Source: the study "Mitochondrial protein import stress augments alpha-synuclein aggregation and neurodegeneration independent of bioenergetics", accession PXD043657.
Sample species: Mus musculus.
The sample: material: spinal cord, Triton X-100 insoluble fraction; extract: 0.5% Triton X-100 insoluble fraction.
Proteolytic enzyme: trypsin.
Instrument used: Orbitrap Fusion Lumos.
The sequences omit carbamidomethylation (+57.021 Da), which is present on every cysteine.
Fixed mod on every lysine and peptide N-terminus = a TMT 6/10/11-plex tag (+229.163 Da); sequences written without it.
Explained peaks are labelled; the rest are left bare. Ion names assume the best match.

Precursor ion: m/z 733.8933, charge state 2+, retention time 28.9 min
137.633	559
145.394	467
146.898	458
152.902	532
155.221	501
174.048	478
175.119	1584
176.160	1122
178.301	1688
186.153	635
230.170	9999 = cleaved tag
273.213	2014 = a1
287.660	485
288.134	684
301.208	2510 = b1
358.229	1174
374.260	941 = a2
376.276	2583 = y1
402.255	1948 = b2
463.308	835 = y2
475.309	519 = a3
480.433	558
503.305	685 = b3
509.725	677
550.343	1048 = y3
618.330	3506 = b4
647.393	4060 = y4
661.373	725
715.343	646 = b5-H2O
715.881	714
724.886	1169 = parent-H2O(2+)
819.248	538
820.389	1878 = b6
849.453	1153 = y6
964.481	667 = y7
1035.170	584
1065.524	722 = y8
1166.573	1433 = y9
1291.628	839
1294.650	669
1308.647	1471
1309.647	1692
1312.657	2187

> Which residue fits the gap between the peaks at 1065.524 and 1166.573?
Between the peaks lies a gap of 101.049, matching threonine (T), for which the residue mass is 101.048.

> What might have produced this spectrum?
ATTDN[Deamidated]SPSSK
Reliability: good

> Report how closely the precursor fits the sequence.
Calculated m/z: 733.8906; error: +3.7 ppm.

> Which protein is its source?
Neuromodulin (Gap43, P06837), residues 137 to 146.

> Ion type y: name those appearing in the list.
y1, y2, y3, y4, y6, y7, y8 and y9.